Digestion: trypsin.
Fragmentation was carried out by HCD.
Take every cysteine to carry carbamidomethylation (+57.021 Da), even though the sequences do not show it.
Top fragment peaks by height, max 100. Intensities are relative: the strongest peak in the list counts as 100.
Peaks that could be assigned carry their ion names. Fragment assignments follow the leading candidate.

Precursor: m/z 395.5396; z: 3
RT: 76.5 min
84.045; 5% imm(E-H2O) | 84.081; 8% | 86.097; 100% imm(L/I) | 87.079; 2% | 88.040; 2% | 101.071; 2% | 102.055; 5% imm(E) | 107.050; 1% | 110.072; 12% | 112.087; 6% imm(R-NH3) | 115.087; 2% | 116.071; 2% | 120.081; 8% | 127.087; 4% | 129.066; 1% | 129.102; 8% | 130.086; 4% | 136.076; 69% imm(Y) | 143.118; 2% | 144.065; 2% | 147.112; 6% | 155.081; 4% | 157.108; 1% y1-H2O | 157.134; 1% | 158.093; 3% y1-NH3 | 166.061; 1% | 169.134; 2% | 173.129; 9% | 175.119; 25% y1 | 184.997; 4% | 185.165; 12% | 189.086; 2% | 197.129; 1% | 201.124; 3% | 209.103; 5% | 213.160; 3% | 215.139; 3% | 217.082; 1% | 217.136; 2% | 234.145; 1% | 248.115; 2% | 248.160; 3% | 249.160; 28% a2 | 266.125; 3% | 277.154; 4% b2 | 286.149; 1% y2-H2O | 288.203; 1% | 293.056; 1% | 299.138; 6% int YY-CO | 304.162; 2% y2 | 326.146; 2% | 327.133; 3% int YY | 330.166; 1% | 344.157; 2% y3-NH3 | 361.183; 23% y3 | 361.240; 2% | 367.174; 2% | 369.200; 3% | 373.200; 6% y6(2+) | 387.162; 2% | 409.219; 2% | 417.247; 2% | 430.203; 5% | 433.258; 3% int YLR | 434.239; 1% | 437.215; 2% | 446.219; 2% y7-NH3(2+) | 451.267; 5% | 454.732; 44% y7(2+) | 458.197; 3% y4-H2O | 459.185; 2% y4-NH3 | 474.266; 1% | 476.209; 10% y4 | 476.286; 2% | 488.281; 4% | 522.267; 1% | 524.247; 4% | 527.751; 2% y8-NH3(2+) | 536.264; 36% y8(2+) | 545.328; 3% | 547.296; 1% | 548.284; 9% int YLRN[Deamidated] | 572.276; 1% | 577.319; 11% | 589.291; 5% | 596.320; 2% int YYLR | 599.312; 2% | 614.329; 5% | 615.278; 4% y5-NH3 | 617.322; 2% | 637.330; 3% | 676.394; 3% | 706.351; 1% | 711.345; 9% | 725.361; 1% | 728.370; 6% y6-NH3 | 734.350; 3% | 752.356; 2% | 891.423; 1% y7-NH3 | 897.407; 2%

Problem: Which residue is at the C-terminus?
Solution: Arginine [R].

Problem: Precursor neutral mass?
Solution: Applying (m/z − 1.00728) × 3 yields 1183.597 Da.

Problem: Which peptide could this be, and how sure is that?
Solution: LYYLRN[Deamidated]GER, probability 0.98

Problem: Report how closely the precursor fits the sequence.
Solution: Since the calculated m/z is 395.5401, the error works out to -1.3 ppm.

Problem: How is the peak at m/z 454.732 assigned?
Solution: m/z 454.732 is labelled y7(2+), which refers to the last 7 residues (YLRNGER), charge 2+.

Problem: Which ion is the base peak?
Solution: Identity of m/z 86.097: imm(L/I) - the immonium ion of leucine or isoleucine.

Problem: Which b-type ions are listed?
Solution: b2.